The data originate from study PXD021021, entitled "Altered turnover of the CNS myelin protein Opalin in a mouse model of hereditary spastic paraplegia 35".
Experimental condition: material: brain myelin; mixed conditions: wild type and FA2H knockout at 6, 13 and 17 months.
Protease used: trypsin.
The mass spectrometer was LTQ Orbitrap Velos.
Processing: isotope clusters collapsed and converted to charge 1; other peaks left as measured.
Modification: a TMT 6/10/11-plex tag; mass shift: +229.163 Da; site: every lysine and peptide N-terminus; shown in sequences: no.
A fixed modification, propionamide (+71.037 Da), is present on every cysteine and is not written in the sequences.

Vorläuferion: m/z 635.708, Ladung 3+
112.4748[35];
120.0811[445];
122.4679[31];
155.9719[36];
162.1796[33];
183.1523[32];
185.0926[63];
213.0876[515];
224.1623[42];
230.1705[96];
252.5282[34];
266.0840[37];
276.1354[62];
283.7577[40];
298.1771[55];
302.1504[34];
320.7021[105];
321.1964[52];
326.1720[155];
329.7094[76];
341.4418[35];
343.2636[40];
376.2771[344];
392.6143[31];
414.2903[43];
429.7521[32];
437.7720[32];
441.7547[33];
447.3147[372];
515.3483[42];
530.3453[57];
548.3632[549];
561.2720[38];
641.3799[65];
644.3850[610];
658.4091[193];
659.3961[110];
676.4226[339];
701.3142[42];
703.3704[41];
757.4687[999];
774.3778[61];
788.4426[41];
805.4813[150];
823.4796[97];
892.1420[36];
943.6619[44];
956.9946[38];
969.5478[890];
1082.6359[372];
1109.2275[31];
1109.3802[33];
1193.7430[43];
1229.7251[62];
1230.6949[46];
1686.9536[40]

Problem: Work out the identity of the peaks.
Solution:
m/z 376.28: y_1
m/z 447.31: y_2
m/z 224.16: y_2++
m/z 548.36: y_3
m/z 676.42: y_4
m/z 414.29: b_2
m/z 644.39: b_4
m/z 757.47: b_5
m/z 969.55: b_7
m/z 1082.64: b_8
m/z 658.41: y_4-H2O
m/z 659.40: y_4-NH3
m/z 329.71: y_4-H2O++
m/z 805.48: y_5-H2O
m/z 185.09: int(PD-CO)
m/z 213.09: int(PD)
m/z 276.14: int(FQ)
m/z 326.17: int(LPD)
m/z 120.08: Imm-F
m/z 230.17: intact tag

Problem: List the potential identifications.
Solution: LATELPDLFQTAK (secure, 99%)

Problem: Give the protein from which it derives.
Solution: Tight junction protein 2 (Tjp2, Q9Z0U1), residues 729 to 741.

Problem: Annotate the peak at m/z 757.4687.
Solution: m/z 757.4687 is b_5: the first 5 residues (LATEL), charge 1+.

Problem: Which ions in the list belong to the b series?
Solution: b2, b4, b5, b7 and b8.

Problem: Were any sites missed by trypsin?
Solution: It has none.